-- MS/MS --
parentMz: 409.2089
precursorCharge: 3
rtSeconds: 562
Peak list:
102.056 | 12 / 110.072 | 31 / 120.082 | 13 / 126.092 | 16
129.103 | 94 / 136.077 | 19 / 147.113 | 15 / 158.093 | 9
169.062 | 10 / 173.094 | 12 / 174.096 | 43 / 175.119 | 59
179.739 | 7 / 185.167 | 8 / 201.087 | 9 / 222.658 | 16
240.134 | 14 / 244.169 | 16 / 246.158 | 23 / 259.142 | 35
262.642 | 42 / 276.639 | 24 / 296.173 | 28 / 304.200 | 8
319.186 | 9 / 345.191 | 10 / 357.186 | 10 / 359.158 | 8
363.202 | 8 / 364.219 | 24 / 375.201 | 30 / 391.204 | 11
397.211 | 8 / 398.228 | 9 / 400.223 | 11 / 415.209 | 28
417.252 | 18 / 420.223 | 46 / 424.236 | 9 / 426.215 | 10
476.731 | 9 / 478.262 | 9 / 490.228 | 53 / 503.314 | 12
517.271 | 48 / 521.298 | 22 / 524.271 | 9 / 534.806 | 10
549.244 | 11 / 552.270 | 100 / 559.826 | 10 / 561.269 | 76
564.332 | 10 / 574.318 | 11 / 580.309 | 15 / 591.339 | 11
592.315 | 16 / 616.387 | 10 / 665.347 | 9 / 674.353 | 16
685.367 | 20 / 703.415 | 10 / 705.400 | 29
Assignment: [-18.0106]-EFRHLADEAR [0.55]
Neutral mass: 1224.605 Da
Fragment matches: imm(E) at 102.056 | imm(H) at 110.072 | imm(F) at 120.082 | y1-NH3 at 158.093 | y1 at 175.119 | y2 at 246.158 | b4²⁺ at 276.639 | y3-H2O at 357.186 | y3 at 375.201 | y7-H2O²⁺ at 397.211 | b3 at 415.209 | b7²⁺ at 426.215 | y4 at 490.228 | b4 at 552.270 | y5 at 561.269 | b5 at 665.347 | y6 at 674.353

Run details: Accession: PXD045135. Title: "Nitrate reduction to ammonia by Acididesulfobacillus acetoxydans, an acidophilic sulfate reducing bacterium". The analysed material came from Acididesulfobacillus acetoxydans. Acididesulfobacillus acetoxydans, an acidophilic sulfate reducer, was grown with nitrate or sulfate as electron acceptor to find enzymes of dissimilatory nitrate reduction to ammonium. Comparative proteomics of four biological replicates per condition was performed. Experimental condition: strain: DSM 29876; material: cells; medium: anoxic basal medium with glycerol and yeast extract; time: mid-exponential phase; treatment: sulfate as electron acceptor (20 mM sulfate). Digestion protease: trypsin. These are HCD spectra acquired on Orbitrap Exploris 480.